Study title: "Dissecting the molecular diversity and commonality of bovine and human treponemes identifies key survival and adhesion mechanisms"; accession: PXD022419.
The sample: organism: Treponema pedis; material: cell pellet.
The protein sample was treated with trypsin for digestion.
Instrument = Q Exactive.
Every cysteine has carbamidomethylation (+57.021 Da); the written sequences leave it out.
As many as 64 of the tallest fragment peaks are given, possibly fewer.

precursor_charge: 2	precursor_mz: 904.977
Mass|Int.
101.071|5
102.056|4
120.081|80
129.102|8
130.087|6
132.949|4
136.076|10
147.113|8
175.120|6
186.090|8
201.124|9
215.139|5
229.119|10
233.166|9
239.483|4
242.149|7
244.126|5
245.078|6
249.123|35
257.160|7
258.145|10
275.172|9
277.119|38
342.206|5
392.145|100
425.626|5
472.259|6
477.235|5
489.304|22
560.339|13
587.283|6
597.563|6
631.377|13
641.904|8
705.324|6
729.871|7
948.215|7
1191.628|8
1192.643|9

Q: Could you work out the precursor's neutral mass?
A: The m/z less the proton mass (1.00728), all multiplied by 2, is 1807.939 Da.

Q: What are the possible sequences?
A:
#1 FEDLLGQEFVAATLQK - high

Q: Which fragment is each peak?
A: b3 392.15, imm F 120.08, b2 277.12, a2 249.12, y4 489.30, y5 560.34, y6 631.38, y2-NH3 258.15, internal DL 229.12, internal DL-CO 201.12, y2 275.17, y11 1191.63, y1 147.11, y1-H2O 129.10, y2-H2O 257.16, internal LQ 242.15, internal ED 245.08, y1-NH3 130.09, imm Q 101.07, internal TL 215.14, imm E 102.06

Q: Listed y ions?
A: y1, y2, y4, y5, y6 and y11.

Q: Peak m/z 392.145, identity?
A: That's b3 at m/z 392.145, in other words the first 3 residues (FED), charge 1+.

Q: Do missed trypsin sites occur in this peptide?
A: No missed sites.